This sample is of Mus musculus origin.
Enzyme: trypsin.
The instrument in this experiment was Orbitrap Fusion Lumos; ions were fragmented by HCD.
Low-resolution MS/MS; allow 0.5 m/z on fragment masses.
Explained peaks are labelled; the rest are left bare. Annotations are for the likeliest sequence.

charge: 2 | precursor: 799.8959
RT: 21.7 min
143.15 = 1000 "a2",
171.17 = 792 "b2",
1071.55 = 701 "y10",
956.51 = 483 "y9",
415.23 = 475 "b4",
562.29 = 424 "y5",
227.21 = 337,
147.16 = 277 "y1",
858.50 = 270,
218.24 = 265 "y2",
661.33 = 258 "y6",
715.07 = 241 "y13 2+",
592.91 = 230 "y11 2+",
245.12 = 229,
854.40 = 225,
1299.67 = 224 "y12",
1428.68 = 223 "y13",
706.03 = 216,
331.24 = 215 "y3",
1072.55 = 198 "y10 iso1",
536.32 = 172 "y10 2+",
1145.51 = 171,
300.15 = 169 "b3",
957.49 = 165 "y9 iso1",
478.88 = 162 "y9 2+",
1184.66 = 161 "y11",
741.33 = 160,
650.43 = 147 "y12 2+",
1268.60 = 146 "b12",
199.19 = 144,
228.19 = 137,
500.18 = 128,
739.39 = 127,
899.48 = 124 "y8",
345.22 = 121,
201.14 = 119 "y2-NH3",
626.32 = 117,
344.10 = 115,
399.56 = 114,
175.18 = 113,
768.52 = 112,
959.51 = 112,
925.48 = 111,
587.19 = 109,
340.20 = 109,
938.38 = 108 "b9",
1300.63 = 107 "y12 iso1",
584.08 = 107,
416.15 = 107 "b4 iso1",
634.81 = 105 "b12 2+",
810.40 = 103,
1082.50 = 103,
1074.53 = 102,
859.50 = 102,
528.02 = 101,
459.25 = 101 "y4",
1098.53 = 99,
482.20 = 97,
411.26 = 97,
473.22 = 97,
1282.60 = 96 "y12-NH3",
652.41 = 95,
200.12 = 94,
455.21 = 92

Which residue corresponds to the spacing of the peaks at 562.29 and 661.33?
Delta = 99.04; match: valine (V) (residue mass 99.07).

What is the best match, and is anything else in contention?
AVEDIDGTHVCQLAK (99%)